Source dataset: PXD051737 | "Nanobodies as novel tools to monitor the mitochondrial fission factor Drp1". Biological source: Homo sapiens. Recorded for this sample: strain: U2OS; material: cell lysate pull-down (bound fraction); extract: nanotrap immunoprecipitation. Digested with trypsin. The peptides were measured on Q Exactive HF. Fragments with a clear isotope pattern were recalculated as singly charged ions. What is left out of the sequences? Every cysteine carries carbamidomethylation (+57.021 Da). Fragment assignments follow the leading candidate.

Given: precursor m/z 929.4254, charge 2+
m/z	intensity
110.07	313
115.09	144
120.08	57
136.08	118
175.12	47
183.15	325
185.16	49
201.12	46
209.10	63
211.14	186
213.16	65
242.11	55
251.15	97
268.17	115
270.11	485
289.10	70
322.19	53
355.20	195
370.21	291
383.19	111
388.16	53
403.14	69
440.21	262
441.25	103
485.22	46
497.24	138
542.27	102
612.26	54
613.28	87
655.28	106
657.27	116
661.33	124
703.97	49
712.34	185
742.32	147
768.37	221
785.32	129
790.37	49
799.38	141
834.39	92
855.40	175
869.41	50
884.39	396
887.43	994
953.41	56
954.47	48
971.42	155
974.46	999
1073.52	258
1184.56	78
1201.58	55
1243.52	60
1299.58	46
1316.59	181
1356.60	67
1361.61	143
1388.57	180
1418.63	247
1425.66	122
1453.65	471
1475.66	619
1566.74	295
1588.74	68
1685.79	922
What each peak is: Imm-H 110.07; Imm-Y 136.08; internal PL-CO 183.15; internal AH 209.10; internal PL 211.14; a3 242.11; internal HL 251.15; internal PLG 268.17; b3 270.11; internal CQ 289.10; internal AHL 322.19; a4 355.20; y3 370.21; b4 383.19; internal CQV 388.16; internal GGCQ 403.14; b5 440.21; y4 441.25; internal PLGGC 485.22; b6 497.24; internal PLGGCQ 613.28; internal PEGYAH 655.28; b7 657.27; y6 661.33; b8 785.32; y7 790.37; y16-H2O 2+ 834.39; y8-H2O 869.41; b9 884.39; y8 887.43; b10-H2O 953.41; b10 971.42; y9 974.46; y10 1073.52; y11-NH3 1184.56; y11 1201.58; y12 1361.61; y13 1418.63; y14 1475.66; y15 1588.74; y16 1685.79
Peptide call: GDPLGGCQVSPEGYAHLT
Confidence in the match: confident, 99%
Formula: C79H120N22O28S
Mass error: -0.0 ppm
Explained intensity: 75%
Backbone bonds with an ion: 13 of 17
Species: Homo sapiens
Termini: one end was not made by the enzyme